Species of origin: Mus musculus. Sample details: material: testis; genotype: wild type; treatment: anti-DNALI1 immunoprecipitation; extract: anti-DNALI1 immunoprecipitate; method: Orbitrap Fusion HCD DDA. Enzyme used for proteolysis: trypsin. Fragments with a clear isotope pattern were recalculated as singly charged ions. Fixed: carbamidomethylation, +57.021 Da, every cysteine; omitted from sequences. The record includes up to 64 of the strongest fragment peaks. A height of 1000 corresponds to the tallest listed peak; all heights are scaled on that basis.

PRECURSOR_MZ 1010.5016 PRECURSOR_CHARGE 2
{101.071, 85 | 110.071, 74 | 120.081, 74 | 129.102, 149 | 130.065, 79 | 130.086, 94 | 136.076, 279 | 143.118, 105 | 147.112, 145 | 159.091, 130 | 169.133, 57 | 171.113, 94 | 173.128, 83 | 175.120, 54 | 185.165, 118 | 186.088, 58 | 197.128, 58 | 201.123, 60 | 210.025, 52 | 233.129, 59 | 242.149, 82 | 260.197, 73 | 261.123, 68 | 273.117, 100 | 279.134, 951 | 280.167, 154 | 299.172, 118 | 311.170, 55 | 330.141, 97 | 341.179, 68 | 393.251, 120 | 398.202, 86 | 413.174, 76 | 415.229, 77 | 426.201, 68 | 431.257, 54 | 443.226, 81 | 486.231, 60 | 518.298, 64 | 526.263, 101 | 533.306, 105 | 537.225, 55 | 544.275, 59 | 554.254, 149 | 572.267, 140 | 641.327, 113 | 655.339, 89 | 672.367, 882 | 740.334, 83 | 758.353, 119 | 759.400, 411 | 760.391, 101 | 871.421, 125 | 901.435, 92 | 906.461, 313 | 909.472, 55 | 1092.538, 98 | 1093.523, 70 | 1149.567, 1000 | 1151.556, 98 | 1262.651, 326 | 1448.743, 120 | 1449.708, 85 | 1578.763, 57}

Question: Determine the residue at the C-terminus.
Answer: Lysine, symbol K.

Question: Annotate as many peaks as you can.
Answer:
101.071 immonium Q
120.081 immonium F
129.102 y1-H2O
130.086 y1-NH3
143.118 int(GL-CO)
147.112 y1
159.091 immonium W
171.113 int(GL)
173.128 int(SI-CO)
186.088 int(GQ)
201.123 int(SI)
260.197 y2
273.117 b3
299.172 int(QGL)
330.141 b4
415.229 a5
426.201 b5-NH3
443.226 b5
486.231 int(GLEW)
544.275 a6
554.254 b6-H2O
572.267 b6
740.334 b7-H2O
758.353 b7
759.400 y8
871.421 b8
906.461 y9
1092.538 y10
1149.567 y11
1262.651 y12
1448.743 y13

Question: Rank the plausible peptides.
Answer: SGQGLEWIGWFNPGSGSIK, probability 99%

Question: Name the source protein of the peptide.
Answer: Igh protein (Igh, Q8VCX4), residues 60 to 78.

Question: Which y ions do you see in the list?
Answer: y1, y2, y8, y9, y10, y11, y12 and y13.